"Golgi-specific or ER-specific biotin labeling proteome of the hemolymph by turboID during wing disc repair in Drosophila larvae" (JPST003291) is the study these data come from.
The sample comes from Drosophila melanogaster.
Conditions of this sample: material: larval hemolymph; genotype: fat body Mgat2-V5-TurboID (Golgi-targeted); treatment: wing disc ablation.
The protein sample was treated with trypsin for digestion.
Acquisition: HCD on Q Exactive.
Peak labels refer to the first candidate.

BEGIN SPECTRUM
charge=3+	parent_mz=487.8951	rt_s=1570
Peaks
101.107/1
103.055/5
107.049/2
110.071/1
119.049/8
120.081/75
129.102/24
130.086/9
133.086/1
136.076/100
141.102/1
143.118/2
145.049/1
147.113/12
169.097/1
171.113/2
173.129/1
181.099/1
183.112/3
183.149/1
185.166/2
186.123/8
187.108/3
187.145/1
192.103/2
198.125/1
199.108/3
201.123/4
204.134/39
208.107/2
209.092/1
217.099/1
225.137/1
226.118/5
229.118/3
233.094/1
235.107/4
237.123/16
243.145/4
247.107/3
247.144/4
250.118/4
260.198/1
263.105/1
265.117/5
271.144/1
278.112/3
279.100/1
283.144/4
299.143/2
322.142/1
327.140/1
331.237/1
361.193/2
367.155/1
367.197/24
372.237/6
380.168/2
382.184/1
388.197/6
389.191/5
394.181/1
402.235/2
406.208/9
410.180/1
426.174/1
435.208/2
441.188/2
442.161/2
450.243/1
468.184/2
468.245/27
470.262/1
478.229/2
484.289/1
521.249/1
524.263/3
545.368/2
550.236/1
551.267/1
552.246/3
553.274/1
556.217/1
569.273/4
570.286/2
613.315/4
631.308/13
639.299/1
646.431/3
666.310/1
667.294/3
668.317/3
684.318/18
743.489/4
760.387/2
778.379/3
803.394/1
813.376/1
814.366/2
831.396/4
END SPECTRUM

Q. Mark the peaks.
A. y1 (147.113), y2 (204.134), y3 (367.197), y4 (468.245), y5 (631.308), y6 (778.379), y10^2 (667.294), b2 (243.145), b3 (406.208), b4 (569.273), y1-H2O (129.102), y1-NH3 (130.086), y2-H2O (186.123), y2-NH3 (187.108), b2-H2O (225.137), b2-NH3 (226.118), b3-H2O (388.197), b4-NH3 (552.246), a1 (101.107), DF-CO internal (235.107), YT-CO internal (237.123), YT-H2O internal (247.107), NY-CO internal (250.118), DF internal (263.105), YT internal (265.117), NY internal (278.112), TYG internal (322.142), YYD internal (442.161), imm F (120.081), imm Y (136.076)

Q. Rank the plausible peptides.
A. KNYYDFYTYGK
Estimated confidence: confident, 99%

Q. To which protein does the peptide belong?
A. Larval serum protein 1 gamma chain (Lsp1gamma, P11997), residues 373 to 383.

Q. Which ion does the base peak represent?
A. It is imm Y at m/z 136.076: the immonium ion of tyrosine.

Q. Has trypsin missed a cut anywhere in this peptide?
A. 1 altogether: after K1.